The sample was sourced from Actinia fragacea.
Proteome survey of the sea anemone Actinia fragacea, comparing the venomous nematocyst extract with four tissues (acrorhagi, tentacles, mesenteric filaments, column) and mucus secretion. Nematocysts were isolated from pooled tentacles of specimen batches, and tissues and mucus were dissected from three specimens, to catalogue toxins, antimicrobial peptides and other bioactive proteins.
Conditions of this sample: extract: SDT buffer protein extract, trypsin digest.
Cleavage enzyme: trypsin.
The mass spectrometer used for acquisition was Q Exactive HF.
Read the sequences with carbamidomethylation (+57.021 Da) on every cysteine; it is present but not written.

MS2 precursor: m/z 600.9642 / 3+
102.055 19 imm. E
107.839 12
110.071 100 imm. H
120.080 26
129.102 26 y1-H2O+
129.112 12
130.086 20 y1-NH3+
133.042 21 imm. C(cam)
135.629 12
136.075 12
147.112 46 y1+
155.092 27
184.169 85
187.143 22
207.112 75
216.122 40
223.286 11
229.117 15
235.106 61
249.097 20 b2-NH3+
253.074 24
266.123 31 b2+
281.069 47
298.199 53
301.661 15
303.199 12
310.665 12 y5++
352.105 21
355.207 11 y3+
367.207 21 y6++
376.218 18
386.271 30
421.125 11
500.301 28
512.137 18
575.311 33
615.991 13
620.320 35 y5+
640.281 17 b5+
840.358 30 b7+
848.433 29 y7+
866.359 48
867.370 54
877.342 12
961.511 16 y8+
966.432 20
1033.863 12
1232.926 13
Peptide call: HQTLCAEIDIHQAHK - almost certain, 99%
Mods: only the fixed ones | Monoisotopic mass: 1799.8737 Da | Mass error: -1.6 ppm | Explained intensity: 34% | Protein: Spectrin beta chain (LOC116290061, A0A6P8HCV3) | Order not shown by the fragments: H1-Q2, T3-C5, A6-E7, H11-Q12, A13-H14